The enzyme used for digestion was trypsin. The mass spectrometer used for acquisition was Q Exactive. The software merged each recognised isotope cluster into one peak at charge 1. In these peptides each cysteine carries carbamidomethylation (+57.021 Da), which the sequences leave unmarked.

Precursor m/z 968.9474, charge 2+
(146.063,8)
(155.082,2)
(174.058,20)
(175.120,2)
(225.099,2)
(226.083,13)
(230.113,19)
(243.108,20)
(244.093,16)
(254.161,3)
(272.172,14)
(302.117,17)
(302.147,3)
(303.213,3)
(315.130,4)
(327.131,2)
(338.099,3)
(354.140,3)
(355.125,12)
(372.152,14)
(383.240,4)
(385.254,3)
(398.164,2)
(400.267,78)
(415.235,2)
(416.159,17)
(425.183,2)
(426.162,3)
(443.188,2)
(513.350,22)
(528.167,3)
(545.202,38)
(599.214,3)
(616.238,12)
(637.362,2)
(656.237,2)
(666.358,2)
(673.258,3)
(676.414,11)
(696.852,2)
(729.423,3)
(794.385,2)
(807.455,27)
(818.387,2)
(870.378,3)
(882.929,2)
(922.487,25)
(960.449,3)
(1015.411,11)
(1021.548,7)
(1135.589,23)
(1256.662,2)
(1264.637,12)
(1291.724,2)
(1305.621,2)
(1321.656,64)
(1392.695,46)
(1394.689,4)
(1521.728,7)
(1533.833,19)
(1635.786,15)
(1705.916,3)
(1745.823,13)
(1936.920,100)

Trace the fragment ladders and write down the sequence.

For precursor m/z 968.9474 and charge 2+: neutral mass 1935.880 Da.

y ions, from the C-terminus, starting at water plus a proton (19.018):
y2 303.213: +284.195 = a gap (could be K + R, in either order)
y3 400.267: +97.054 = P
y4 513.350: +113.083 = L/I
y5 676.414: +163.064 = Y
y6 807.455: +131.041 = M
y7 922.487: +115.032 = D
y8 1021.548: +99.061 = V
y9 1135.589: +114.041 = N
y10 1264.637: +129.048 = E
y11 1321.656: +57.019 = G
y12 1392.695: +71.039 = A
y13 1521.728: +129.033 = E
y14 1635.786: +114.058 = N
Step from the final y ion to the whole peptide (MH+): 301.10 = a gap (could be D + W, in either order)

b ions, from the N-terminus, starting at a proton (1.007):
b1 174.058: +173.051 = M with the terminal +42.01
b2 302.117: +128.059 = Q
b3 416.159: +114.042 = N
b4 545.202: +129.043 = E
b5 616.238: +71.036 = A
b6 673.258: +57.020 = G
b ion 1015.411: +342.153 = a stretch that the mass alone does not identify

Putting the steps together: (ac)-MQNEAGENVDMYLP<gap 284.195>. This is not a full sequence. I and L are not distinguished.

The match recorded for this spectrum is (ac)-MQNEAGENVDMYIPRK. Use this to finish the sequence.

284.195: RK, 284.196 by calculation
Calculated mass 1935.882 Da; observed 1935.880 Da.

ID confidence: 0.99
Fragment ions:
a1	146.063
b1	174.058
int(NE-H2O)	226.083
int(QN)	243.108
int(NE)	244.093
int(PR)	254.161
b2	302.117
y2	303.213
int(NEA)	315.130
int(QNE-H2O)	354.140
int(QNE)	372.152
y3-NH3	383.240
y3	400.267
b3	416.159
int(QNEA)	443.188
y4	513.350
b4	545.202
b5-NH3	599.214
b5	616.238
b6-NH3	656.237
b6	673.258
y5	676.414
y12²⁺	696.852
y6	807.455
y14²⁺	818.387
y7	922.487
b9	1015.411
y8	1021.548
y9	1135.589
y10	1264.637
y11	1321.656
y12	1392.695
y13	1521.728
y14	1635.786
y15-H2O	1745.823